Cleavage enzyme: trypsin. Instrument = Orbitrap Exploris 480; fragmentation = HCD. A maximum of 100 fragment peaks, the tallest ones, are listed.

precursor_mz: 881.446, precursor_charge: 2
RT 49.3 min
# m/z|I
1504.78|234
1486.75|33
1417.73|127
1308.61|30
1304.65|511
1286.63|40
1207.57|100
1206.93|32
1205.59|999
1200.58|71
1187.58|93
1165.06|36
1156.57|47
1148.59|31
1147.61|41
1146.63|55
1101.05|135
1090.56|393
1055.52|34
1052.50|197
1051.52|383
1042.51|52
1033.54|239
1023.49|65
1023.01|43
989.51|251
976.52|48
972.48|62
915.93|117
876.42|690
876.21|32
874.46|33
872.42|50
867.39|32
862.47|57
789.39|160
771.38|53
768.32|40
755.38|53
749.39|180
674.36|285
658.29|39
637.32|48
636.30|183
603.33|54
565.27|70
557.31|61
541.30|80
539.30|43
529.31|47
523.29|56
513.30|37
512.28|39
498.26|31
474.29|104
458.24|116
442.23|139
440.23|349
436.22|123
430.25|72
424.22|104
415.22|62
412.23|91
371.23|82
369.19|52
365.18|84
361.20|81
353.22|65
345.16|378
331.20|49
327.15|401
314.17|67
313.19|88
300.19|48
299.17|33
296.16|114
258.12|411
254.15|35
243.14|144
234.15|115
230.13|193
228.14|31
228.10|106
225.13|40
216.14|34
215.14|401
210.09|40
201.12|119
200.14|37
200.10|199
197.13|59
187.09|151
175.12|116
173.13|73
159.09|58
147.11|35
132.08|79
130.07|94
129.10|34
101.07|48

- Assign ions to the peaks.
  159.09	Imm-W
173.13	internal SL-CO
175.12	y1
197.13	internal TI-H2O
201.12	internal SL
215.14	internal TI
225.13	internal EL-H2O
230.13	a2
243.14	internal EL
258.12	b2
296.16	internal AEL-H2O
300.19	internal SLV
314.17	internal AEL
327.15	b3-H2O
345.16	b3
361.20	y2
415.22	internal SLVD
430.25	a4
440.23	b4-H2O
458.24	b4
474.29	y3
529.31	a5
539.30	b5-H2O
557.31	b5
603.33	y4
674.36	y5
755.38	b7-H2O
771.38	y6-H2O
789.39	y6
876.42	y7
972.48	y8-NH3
989.51	y8
1090.56	y9
1187.58	y10-H2O
1205.59	y10
1286.63	y11-H2O
1304.65	y11
1417.73	y12
1486.75	y13-H2O
1504.78	y13

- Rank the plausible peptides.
  AWSLVDTISDAELWR
Est. probability: 99%